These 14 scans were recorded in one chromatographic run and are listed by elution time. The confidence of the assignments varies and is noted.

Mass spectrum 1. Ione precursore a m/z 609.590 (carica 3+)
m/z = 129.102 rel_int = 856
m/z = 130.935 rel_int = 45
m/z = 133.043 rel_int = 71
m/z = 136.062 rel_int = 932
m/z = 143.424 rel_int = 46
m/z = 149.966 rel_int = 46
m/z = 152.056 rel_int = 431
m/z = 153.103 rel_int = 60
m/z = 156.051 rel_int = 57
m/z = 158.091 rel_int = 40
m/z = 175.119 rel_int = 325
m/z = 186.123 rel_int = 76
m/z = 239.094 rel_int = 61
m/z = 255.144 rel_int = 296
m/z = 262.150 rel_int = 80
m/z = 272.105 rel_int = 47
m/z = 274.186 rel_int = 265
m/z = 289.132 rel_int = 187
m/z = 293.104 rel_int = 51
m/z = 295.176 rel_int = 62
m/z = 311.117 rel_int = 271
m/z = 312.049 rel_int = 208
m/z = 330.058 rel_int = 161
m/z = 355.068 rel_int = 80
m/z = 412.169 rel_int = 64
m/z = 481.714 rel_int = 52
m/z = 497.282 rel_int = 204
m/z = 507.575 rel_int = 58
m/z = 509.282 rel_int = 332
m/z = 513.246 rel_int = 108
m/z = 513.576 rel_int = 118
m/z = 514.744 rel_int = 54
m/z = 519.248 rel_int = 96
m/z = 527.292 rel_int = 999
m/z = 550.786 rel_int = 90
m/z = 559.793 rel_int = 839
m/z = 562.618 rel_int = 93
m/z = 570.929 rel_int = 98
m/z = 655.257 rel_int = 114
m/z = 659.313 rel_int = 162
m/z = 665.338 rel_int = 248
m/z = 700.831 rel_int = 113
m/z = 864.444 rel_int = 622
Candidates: {"(ac)-MHTGGETSAC(cam)KPSS(ph)VR": "low", "(ac)-MHTGGETSAC(cam)KPS(ph)SVR": "very low"}
Precursor neutral mass: 1825.748 Da
Fragment matches for the first candidate: 133.043 -> immonium C(cam), 158.091 -> y1-NH3, 175.119 -> y1, 274.186 -> y2, 293.104 -> b2-H2O, 311.117 -> b2, 527.292 -> y5-H3PO4, 659.313 -> y13-H3PO4++

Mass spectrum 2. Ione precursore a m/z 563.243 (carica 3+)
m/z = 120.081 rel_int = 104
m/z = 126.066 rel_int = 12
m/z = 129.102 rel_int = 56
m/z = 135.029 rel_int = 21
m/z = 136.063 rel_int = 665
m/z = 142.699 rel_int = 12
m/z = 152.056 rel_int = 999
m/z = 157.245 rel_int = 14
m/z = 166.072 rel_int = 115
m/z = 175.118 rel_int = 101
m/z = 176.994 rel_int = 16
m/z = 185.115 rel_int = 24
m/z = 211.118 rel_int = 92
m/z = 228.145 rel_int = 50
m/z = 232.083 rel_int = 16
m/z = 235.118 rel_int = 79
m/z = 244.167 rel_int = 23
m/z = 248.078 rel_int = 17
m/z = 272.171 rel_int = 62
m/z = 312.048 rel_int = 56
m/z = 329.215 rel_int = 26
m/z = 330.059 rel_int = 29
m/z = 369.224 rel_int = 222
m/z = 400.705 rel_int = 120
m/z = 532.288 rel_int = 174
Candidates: {"ARPATDS(ph)FDDYPPR": "moderate", "ARPAT(ph)DSFDDYPPR": "very low"}
Precursor neutral mass: 1686.707 Da
Fragment matches for the first candidate: 120.081 -> immonium F, 175.118 -> y1, 185.115 -> y3++, 211.118 -> b2-NH3, 228.145 -> b2, 272.171 -> y2, 369.224 -> y3, 532.288 -> y4

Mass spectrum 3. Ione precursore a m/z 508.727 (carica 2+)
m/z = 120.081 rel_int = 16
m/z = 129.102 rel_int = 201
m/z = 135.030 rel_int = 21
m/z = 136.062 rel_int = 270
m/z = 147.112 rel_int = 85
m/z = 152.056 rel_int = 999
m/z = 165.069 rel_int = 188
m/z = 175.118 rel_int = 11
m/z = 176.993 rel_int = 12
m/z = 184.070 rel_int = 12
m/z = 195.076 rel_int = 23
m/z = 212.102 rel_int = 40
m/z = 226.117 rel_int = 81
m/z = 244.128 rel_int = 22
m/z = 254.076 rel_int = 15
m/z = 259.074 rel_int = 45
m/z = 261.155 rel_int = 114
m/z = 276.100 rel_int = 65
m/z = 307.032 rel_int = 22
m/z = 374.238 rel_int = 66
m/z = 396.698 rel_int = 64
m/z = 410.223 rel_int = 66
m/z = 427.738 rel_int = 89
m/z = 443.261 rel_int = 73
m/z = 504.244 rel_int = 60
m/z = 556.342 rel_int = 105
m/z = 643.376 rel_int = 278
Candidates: {"M(ox)QSLS(ph)LNK": "high"}
Calculated monoisotopic mass: 1015.4409 Da | Precursor neutral mass: 1015.439 Da | Order not shown by the fragments: M1-Q2, S3-S5
Fragment matches: 129.102 -> y1-H2O, 147.112 -> y1, 212.102 -> b2-CH4SO, 244.128 -> y2-NH3, 259.074 -> b2-NH3, 261.155 -> y2, 276.100 -> b2, 374.238 -> y3, 443.261 -> y4-H3PO4, 556.342 -> y5-H3PO4, 643.376 -> y6-H3PO4

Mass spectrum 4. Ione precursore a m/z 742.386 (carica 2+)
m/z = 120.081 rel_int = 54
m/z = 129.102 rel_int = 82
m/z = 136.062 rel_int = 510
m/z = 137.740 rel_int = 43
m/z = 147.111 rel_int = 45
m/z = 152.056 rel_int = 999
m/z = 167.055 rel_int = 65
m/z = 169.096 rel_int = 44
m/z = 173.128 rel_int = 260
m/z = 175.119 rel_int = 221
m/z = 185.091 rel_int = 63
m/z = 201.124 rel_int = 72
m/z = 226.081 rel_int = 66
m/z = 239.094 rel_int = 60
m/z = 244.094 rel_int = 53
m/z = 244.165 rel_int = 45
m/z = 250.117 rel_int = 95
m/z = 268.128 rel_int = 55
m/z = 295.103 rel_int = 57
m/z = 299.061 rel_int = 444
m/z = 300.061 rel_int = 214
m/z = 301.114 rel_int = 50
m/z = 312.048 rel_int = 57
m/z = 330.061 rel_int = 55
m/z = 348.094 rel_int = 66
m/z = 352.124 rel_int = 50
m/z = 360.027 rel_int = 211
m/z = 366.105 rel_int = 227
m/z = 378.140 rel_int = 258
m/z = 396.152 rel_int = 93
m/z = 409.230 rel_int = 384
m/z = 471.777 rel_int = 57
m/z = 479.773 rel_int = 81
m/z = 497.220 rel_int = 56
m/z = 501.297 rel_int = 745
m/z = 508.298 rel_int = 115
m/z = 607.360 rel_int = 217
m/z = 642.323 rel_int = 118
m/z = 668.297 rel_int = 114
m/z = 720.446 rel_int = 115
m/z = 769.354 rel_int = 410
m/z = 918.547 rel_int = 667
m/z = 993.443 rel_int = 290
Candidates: {"TVPST(ph)PTLVVPHR": "high", "TVPS(ph)TPTLVVPHR": "very low"}
Calculated monoisotopic mass: 1482.7596 Da | Precursor neutral mass: 1482.757 Da | Order not shown by the fragments: T1-V2, P3-T5, P6-T7, P11-H12
Fragment matches for the first candidate: 173.128 -> a2, 175.119 -> y1, 201.124 -> b2, 348.094 -> int. PST(ph)-H2O, 366.105 -> int. PST(ph), 409.230 -> y3, 501.297 -> y9-H3PO4++, 508.298 -> y4, 607.360 -> y5, 642.323 -> y11++, 720.446 -> y6, 918.547 -> y8

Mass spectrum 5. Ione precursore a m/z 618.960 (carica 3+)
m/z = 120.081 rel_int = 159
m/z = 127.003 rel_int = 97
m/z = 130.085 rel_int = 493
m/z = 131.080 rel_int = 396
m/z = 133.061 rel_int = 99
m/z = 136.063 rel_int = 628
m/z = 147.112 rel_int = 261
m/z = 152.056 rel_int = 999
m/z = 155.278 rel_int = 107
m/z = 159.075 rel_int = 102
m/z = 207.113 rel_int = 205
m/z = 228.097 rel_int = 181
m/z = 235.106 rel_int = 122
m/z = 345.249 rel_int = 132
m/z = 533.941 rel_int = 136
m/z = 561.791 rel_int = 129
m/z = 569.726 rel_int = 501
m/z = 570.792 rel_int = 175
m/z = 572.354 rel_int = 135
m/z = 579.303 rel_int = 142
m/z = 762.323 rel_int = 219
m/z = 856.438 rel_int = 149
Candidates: {"SAS(ph)ATSLTLSHC(cam)VDVVK": "low", "SASATS(ph)LTLSHC(cam)VDVVK": "very low", "SASAT(ph)SLTLSHC(cam)VDVVK": "very low", "S(ph)ASATSLTLSHC(cam)VDVVK": "very low"}
Precursor neutral mass: 1853.858 Da
Fragment matches for the first candidate: 130.085 -> y1-NH3, 131.080 -> a2, 147.112 -> y1, 159.075 -> b2, 228.097 -> b3-H3PO4, 345.249 -> y3, 570.792 -> y10-NH3++, 579.303 -> y10++, 856.438 -> y7

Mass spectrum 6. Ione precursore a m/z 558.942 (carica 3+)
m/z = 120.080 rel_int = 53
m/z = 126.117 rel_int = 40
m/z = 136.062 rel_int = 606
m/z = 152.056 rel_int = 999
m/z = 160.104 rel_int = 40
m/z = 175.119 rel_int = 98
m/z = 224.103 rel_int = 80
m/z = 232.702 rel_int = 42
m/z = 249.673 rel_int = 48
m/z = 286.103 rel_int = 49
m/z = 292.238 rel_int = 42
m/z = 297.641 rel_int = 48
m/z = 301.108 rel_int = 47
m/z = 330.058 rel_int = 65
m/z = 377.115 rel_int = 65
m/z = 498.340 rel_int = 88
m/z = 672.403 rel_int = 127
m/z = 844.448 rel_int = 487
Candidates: {"SEC(cam)LNNIGDSSPLIR": "high"}
Calculated monoisotopic mass: 1673.8043 Da | Precursor neutral mass: 1673.804 Da | Order not shown by the fragments: S1-C3, L4-I7, G8-D9, P12-I14
Fragment matches: 175.119 -> y1, 249.673 -> y4++, 377.115 -> b3, 498.340 -> y4, 672.403 -> y6, 844.448 -> y8

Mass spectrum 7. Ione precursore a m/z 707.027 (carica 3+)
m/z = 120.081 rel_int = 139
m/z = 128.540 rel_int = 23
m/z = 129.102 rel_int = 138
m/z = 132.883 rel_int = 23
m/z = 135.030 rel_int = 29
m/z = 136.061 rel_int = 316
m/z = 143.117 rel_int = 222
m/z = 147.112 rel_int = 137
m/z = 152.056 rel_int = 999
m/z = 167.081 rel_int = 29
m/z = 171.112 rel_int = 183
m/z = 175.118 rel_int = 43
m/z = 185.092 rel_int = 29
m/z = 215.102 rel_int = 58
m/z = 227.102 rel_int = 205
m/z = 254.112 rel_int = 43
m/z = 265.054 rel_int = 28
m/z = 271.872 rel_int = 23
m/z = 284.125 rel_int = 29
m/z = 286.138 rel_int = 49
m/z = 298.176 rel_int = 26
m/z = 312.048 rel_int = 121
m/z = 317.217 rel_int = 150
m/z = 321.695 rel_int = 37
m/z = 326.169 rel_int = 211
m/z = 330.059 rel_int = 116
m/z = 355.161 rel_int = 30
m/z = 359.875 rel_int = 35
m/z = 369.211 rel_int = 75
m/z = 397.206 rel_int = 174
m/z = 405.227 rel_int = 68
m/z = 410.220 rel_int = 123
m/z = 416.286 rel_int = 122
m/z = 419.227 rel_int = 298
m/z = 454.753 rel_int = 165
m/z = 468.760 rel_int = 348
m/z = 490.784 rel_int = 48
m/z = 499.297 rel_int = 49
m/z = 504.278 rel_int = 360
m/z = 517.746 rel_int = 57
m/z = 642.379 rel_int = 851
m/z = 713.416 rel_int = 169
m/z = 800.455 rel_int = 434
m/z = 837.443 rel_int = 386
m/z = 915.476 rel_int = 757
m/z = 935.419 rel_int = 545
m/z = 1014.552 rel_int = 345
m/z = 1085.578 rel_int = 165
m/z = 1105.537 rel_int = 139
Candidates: {"S(ph)PSSKPSLAVAVDSAPEVAVK": "low", "SPSSKPS(ph)LAVAVDSAPEVAVK": "very low", "SPS(ph)SKPSLAVAVDSAPEVAVK": "very low", "SPSS(ph)KPSLAVAVDSAPEVAVK": "very low"}
Precursor neutral mass: 2118.059 Da
Fragment matches for the first candidate: 129.102 -> y1-H2O, 143.117 -> int. AV-CO, 147.112 -> y1, 167.081 -> b2-H3PO4, 171.112 -> int. AV, 185.092 -> int. PS, 215.102 -> int. VD, 227.102 -> int. PE, 254.112 -> b3-H3PO4, 265.054 -> b2, 286.138 -> int. AVD, 298.176 -> int. PSL, 317.217 -> y3, 321.695 -> y6++, 326.169 -> int. PEV, 369.211 -> int. PSLA, 397.206 -> int. APEV, 416.286 -> y4, 419.227 -> b9-H3PO4++, 468.760 -> b10-H3PO4++, 504.278 -> b11-H3PO4++, 517.746 -> b10++, 642.379 -> y6, 713.416 -> y7, 800.455 -> y8, 837.443 -> b9-H3PO4, 915.476 -> y9, 935.419 -> b9, 1014.552 -> y10, 1085.578 -> y11, 1105.537 -> b11

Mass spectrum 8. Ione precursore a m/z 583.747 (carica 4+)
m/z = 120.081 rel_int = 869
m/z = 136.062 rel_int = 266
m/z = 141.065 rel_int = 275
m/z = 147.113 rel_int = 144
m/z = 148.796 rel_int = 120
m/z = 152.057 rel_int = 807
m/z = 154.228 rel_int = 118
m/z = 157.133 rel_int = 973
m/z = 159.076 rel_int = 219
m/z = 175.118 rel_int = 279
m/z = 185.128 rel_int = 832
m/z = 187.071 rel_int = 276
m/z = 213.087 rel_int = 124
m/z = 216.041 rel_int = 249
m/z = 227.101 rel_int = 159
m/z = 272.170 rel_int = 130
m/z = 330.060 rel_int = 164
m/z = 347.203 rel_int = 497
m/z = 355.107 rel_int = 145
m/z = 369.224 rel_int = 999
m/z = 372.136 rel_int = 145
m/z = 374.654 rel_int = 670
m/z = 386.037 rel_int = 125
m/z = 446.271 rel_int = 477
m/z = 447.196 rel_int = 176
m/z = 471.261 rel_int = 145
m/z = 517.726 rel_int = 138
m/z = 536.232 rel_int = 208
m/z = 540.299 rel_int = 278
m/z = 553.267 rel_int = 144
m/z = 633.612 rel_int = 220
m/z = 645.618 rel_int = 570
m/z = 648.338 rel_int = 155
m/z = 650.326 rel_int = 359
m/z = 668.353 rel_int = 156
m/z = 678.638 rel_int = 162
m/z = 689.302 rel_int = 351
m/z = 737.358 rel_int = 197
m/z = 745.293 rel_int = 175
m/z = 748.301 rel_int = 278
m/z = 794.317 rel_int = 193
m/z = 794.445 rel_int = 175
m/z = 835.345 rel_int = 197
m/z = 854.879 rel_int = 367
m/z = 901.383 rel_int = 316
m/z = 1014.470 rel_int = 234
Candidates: {"IADPEHDHTGFLT(ph)EY(ph)VATR": "high", "IADPEHDHT(ph)GFLTEY(ph)VATR": "very low"}
Calculated monoisotopic mass: 2330.9610 Da | Precursor neutral mass: 2330.959 Da | Order not shown by the fragments: I1-A2, D3-E14, A17-T18
Fragment matches for the first candidate: 120.081 -> immonium F, 157.133 -> a2, 175.118 -> y1, 185.128 -> b2, 216.041 -> immonium Y(ph), 347.203 -> y3, 446.271 -> y4, 689.302 -> y5, 854.879 -> y14-H3PO4++, 901.383 -> y7-H3PO4, 1014.470 -> y8-H3PO4

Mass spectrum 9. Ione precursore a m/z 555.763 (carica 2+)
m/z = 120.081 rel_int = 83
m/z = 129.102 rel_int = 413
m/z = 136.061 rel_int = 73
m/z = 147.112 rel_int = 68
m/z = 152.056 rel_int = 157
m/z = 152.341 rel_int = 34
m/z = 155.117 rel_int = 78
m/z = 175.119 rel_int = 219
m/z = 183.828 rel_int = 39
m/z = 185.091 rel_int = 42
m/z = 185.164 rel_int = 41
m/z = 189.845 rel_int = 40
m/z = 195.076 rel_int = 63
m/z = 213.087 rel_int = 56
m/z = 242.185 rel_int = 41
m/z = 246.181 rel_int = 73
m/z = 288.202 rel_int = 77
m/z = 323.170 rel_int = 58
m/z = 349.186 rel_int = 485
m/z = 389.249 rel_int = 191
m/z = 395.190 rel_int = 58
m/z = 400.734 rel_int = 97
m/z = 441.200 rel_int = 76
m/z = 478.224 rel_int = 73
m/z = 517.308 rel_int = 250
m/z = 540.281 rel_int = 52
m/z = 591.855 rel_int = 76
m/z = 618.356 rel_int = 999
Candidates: {"(pyro)-QTS(ph)ITQTIR": "high"}
Calculated monoisotopic mass: 1109.5118 Da | Precursor neutral mass: 1109.511 Da | Order not shown by the fragments: Q1-T2, S3-I4
Fragment matches: 175.119 -> y1, 185.091 -> a2, 195.076 -> b2-H2O, 213.087 -> b2, 288.202 -> y2, 389.249 -> y3, 395.190 -> b4-H3PO4, 400.734 -> y7-H3PO4++, 517.308 -> y4, 618.356 -> y5

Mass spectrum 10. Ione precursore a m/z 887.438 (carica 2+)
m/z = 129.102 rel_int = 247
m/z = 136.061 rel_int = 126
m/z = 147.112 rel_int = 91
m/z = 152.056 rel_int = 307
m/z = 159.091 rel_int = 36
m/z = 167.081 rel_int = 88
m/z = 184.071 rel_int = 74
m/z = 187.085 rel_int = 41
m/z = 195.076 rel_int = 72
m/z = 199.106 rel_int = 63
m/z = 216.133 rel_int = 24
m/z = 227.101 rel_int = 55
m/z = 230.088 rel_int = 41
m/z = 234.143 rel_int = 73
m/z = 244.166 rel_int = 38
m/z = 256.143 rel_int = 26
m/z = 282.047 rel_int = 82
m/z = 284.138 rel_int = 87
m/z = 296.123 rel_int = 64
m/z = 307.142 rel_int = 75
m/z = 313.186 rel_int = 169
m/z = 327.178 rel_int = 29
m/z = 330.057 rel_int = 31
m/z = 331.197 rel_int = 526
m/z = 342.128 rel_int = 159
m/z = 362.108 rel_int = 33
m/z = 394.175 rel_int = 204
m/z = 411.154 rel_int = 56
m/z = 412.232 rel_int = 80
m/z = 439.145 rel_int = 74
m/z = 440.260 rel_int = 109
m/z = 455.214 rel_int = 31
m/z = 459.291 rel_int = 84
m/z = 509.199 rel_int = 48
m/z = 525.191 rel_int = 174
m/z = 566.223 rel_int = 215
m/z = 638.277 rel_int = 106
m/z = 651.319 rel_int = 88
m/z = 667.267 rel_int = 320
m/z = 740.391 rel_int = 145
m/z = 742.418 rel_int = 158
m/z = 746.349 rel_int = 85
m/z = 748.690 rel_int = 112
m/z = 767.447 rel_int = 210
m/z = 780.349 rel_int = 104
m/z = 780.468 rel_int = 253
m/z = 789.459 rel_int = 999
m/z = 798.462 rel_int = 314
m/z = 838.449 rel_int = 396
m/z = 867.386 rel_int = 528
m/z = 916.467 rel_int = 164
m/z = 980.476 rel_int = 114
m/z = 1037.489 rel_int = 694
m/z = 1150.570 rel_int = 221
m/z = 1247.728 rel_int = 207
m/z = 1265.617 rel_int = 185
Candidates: {"RTS(ph)IIS(ph)LTPWKPSK": "very low", "RTS(ph)IISLT(ph)PWKPSK": "very low", "RT(ph)SIIS(ph)LTPWKPSK": "very low", "RT(ph)SIISLT(ph)PWKPSK": "very low"}
Precursor neutral mass: 1772.861 Da
Fragment matches for the first candidate: 129.102 -> y1-H2O, 147.112 -> y1, 159.091 -> immonium W, 216.133 -> y2-H2O, 234.143 -> y2, 313.186 -> y3-H2O, 327.178 -> b3-H3PO4, 331.197 -> y3, 440.260 -> b4-H3PO4, 459.291 -> y4, 651.319 -> b5, 742.418 -> y6, 838.449 -> precursor-H3PO4++

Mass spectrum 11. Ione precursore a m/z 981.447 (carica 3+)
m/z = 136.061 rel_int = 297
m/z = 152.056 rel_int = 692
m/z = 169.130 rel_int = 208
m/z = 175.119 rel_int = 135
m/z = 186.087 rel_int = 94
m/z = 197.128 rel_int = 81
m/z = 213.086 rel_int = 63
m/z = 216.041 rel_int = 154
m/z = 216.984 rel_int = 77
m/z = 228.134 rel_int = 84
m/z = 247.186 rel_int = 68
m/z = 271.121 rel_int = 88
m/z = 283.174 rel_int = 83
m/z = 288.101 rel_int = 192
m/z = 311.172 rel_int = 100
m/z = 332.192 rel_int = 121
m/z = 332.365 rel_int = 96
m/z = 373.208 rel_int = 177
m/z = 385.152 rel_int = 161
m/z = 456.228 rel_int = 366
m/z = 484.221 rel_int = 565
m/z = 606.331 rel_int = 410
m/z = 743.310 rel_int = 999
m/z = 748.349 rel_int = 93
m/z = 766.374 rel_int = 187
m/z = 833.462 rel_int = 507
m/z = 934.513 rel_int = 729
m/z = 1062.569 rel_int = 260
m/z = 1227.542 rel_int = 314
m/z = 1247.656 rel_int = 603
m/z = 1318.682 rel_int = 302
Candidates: {"VPADQS(ph)PAGSGAYEDVAGGAQTGGLGFNLR": "low", "VPADQSPAGSGAY(ph)EDVAGGAQTGGLGFNLR": "very low", "VPADQSPAGS(ph)GAYEDVAGGAQTGGLGFNLR": "very low"}
Precursor neutral mass: 2941.319 Da
Fragment matches for the first candidate: 175.119 -> y1, 186.087 -> int. AGG, 197.128 -> b2, 228.134 -> int. VAG, 606.331 -> y5, 833.462 -> y8, 934.513 -> y9, 1062.569 -> y10, 1247.656 -> y13, 1318.682 -> y14

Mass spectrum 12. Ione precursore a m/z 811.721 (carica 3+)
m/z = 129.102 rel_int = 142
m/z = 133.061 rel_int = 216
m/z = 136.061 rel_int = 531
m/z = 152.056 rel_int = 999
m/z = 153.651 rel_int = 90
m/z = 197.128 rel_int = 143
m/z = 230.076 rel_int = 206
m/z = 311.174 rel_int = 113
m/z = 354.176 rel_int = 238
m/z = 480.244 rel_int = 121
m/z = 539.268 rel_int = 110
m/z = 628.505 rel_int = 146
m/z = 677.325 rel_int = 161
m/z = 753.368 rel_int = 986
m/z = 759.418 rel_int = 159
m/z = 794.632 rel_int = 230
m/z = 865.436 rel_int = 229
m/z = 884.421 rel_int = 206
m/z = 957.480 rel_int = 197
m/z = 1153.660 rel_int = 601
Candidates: no confident match
Precursor neutral mass: 2432.141 Da

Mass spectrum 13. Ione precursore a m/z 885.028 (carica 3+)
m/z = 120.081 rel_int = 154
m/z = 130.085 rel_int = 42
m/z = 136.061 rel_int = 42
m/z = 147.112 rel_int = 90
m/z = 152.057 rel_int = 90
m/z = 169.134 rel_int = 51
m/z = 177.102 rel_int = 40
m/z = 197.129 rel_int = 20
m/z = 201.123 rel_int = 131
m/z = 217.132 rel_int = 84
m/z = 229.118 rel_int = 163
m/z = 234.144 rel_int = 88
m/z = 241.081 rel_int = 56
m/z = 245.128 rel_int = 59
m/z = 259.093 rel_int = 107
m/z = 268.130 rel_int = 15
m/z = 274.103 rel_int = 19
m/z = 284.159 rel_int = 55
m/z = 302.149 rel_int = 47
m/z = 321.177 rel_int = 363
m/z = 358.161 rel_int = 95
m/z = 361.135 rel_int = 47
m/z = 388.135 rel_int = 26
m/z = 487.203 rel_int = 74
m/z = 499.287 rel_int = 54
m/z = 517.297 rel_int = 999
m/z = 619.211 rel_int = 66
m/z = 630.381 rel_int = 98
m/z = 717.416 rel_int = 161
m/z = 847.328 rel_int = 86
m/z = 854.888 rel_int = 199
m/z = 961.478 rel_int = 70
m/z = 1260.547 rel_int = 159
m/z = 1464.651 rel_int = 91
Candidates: {"VEEESTGDPFGFDS(ph)DDESLPVSSK": "very high"}
Calculated monoisotopic mass: 2652.0640 Da | Precursor neutral mass: 2652.062 Da | Order not shown by the fragments: V1-E2, S5-D8, P9-D15, D16-E17, P20-V21
Fragment matches: 120.081 -> immonium F, 130.085 -> y1-NH3, 147.112 -> y1, 169.134 -> int. PV-CO, 197.129 -> int. PV, 201.123 -> a2, 217.132 -> int. PF-CO, 229.118 -> b2, 234.144 -> y2, 241.081 -> int. EE-H2O, 245.128 -> int. PF, 259.093 -> int. EE, 274.103 -> int. TGD, 284.159 -> int. PVS, 302.149 -> int. PFG, 321.177 -> y3, 358.161 -> b3, 361.135 -> int. STGD, 388.135 -> int. EEE, 487.203 -> b4, 499.287 -> y5-H2O, 517.297 -> y5, 630.381 -> y6, 717.416 -> y7, 847.328 -> b8, 854.888 -> y16-H3PO4++, 961.478 -> y9, 1260.547 -> y12-H3PO4, 1464.651 -> y14-H3PO4

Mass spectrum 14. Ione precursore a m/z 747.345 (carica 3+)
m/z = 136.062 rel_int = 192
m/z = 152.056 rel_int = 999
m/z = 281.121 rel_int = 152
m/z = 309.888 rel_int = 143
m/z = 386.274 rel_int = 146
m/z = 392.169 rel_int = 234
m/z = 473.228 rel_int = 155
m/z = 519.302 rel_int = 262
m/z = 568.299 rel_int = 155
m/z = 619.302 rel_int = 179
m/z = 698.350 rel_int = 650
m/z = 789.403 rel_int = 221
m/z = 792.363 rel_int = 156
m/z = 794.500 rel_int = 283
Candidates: {"NPSIVGVLC(cam)TDS(ph)QGLNLGC(cam)R": "very low", "NPS(ph)IVGVLC(cam)TDSQGLNLGC(cam)R": "very low", "NPSIVGVLC(cam)T(ph)DSQGLNLGC(cam)R": "very low"}
Precursor neutral mass: 2239.013 Da
Fragment matches for the first candidate: 281.121 -> b3-H2O, 392.169 -> y3, 568.299 -> b6, 619.302 -> y5, 789.403 -> y7

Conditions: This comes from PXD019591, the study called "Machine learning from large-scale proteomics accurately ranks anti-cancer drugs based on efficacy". The analysed material came from Homo sapiens. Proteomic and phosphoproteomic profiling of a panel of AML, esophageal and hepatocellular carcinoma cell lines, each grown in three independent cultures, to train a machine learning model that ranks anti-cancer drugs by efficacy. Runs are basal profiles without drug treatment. Experimental condition: material: cancer cell line. Digestion: trypsin. The data come from Q Exactive Plus.